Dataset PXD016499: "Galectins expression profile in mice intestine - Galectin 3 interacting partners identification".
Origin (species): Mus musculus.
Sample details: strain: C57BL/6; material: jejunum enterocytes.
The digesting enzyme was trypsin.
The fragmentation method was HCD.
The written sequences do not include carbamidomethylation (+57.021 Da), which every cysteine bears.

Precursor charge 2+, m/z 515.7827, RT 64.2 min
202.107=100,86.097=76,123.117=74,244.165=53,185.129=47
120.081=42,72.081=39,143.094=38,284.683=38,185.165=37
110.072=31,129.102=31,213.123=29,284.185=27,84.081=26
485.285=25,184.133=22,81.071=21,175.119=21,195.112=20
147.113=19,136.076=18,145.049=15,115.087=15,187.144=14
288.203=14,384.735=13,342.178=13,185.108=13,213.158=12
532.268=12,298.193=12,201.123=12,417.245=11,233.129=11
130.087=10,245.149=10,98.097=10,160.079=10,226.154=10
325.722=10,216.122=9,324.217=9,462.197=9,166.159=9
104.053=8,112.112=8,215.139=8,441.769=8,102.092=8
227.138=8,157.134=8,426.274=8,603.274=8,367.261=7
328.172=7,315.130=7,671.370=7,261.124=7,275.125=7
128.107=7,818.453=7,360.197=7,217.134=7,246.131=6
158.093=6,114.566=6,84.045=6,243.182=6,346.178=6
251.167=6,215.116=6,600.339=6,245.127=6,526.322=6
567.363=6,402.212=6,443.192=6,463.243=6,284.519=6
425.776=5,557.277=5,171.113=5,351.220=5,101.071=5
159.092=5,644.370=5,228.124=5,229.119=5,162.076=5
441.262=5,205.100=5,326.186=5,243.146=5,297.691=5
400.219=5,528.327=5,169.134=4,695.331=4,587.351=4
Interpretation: [Delta:H(2)C(2)]-VSFAGDAIPK
Probability correct: 85%
Could also be: none of these (confidence 15%)
Share of listed intensity explained: 33%
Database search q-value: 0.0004
Stretches of unproven order: V1-S2, G5-D6, A7-I8
Identified fragments: y1 at 147.113, y2 at 244.165, y6 at 600.339, y7 at 671.370, y8 at 818.453, b2 at 213.123, b3 at 360.197, b6 at 603.274, y1-H2O at 129.102, y1-NH3 at 130.087, y2-H2O at 226.154, y2-NH3 at 227.138, b2-H2O at 195.112, b3-H2O at 342.178, a1 at 98.097, a2 at 185.129, internal-AGDA at 315.130, Imm-V at 72.081, Imm-K-NH3 at 84.081, Imm-L/I at 86.097, Imm-F at 120.081